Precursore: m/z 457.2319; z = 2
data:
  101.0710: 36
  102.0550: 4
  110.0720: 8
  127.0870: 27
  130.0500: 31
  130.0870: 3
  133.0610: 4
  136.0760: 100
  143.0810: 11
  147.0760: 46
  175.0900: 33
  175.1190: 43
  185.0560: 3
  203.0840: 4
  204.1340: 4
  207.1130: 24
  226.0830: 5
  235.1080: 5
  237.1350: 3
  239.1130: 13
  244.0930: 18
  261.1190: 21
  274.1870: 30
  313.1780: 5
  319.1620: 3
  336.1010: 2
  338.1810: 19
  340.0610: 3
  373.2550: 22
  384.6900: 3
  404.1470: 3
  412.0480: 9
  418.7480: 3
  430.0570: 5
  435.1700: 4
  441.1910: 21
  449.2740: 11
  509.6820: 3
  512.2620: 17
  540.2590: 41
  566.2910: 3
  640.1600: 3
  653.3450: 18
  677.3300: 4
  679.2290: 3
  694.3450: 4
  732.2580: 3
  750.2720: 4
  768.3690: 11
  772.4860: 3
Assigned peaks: {"101.0710": "imm(Q)", "110.0720": "imm(H)", "130.0500": "y1-NH3", "147.0760": "y1", "175.0900": "a2", "203.0840": "b2", "244.0930": "y2-NH3", "261.1190": "y2", "338.1810": "internal THV", "441.1910": "b4", "512.2620": "a5", "540.2590": "b5", "653.3450": "b6", "694.3450": "y6-NH3"}
Top hit: AMTHVINQ, 0.98
Modifications: none; Calculated monoisotopic mass: 912.4487 Da; Error: +0.6 ppm; Observed mass: 912.449 Da; Cleavage: one end was not made by the enzyme; Residues the ladder does not order: A1-M2, T3-H4

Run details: This one is from Mus musculus. Digestion enzyme: trypsin. What were the spectra measured on? Q Exactive.